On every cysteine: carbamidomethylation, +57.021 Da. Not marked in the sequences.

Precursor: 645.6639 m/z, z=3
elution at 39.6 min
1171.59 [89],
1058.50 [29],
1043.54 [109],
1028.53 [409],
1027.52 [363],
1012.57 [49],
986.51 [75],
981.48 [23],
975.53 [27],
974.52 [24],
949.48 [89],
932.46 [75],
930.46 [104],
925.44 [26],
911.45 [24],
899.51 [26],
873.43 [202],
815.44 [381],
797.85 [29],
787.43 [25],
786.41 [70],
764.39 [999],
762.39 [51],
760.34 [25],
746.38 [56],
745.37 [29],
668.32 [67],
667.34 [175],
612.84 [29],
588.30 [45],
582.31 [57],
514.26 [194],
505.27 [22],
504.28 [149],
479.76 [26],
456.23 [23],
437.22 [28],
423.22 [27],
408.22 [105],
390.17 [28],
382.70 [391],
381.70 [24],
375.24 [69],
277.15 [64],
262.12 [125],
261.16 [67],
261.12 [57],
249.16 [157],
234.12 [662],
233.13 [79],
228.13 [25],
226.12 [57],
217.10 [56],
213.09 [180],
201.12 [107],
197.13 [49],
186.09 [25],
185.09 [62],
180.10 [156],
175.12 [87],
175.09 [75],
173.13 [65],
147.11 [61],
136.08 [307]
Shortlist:
* LSMLHYQLGQPYESLR (99%)
Modifications: none
Chemical formula: C87H135N23O25S
Calculated monoisotopic mass: 1933.9720 Da
Mass error: -1.1 ppm
Explained intensity: 45%
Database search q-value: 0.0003
Observed mass: 1933.970 Da
Residues whose order the peaks leave open: M3-H5, S14-L15
Peak annotations:
* 136.08 = Y immonium
* 173.13 = a2
* 175.12 = y1
* 186.09 = GQ internal
* 201.12 = b2
* 226.12 = QP internal
* 233.13 = PY-CO internal
* 261.12 = PY internal
* 375.24 = y3
* 382.70 = y6^2
* 390.17 = PYE internal
* 437.22 = b7^2
* 504.28 = y4
* 582.31 = b5
* 667.34 = y5
* 745.37 = b6
* 746.38 = y6-H2O
* 764.39 = y6
* 873.43 = b7
* 911.45 = y15^2
* 949.48 = y8
* 986.51 = b8
* 1043.54 = b9
* 1171.59 = b10

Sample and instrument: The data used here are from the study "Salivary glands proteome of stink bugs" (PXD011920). Recorded for this sample: material: salivary glands (mature females); extract: soluble protein, trypsin digest. Protein cleavage by trypsin. MS used: Q Exactive Plus.